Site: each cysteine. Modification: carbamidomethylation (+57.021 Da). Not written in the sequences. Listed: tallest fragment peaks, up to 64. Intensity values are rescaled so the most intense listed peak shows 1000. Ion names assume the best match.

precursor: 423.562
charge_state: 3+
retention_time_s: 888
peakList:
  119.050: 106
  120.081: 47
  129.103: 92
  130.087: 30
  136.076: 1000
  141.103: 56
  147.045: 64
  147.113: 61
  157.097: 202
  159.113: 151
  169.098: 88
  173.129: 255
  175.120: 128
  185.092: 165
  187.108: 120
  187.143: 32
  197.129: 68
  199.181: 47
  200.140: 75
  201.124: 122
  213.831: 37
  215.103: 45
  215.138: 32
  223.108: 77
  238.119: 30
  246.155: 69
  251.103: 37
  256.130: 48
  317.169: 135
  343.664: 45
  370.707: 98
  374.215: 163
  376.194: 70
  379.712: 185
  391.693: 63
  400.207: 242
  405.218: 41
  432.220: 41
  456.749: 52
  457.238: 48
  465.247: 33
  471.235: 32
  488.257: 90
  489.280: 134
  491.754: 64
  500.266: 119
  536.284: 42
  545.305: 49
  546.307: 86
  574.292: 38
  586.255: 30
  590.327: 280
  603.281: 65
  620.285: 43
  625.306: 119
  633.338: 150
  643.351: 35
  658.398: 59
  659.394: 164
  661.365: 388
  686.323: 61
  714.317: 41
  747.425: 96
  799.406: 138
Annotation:
- 175.120: y1 +R
- 457.238: y7^2
- 200.140: a2
- 120.081: imm. F
Top hit: NLKPFIEHDR
Certainty: 50%

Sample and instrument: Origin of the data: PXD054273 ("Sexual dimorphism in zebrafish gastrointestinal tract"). Taxon: Danio rerio. Conditions of this sample: material: gastrointestinal tract. Enzyme used for proteolysis: trypsin. Fragmentation: HCD; instrument: Q Exactive HF.